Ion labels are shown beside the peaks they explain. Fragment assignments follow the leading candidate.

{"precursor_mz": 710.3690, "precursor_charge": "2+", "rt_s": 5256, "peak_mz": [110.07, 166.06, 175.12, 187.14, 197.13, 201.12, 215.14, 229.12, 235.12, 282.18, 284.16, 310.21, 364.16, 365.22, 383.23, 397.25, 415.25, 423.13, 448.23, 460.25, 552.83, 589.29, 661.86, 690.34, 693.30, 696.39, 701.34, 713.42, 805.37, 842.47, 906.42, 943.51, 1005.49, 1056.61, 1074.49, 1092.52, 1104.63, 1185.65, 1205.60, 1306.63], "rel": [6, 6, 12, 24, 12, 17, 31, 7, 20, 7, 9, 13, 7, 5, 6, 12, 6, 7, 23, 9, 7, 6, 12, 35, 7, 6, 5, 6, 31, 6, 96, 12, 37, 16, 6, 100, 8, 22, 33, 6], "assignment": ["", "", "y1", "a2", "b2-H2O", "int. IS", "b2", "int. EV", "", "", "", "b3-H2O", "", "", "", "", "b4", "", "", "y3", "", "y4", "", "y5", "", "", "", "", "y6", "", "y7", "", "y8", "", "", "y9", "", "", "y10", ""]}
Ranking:
1. LTISVTDTEVE(cam)R, probability 65%
2. LTISVTDTE(cam)VER, probability 5%
The site of the modification is ambiguous.

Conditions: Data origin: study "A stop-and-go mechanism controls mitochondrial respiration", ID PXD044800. The origin of the sample is Saccharomyces cerevisiae. The study asks how assembly of respiratory complex IV and ATP synthase (complex V) is coordinated in yeast mitochondria, identifying the protein Mra1 as a brake on complex IV assembly. Mitochondria from wild-type and knockout yeast were analysed by complexome profiling (blue-native gel slices) and by differential label-free proteomics of triplicate mitochondrial preparations. The sample: material: mitochondria. Digestion enzyme: trypsin. The experiment used Orbitrap Exploris 480 as its mass spectrometer.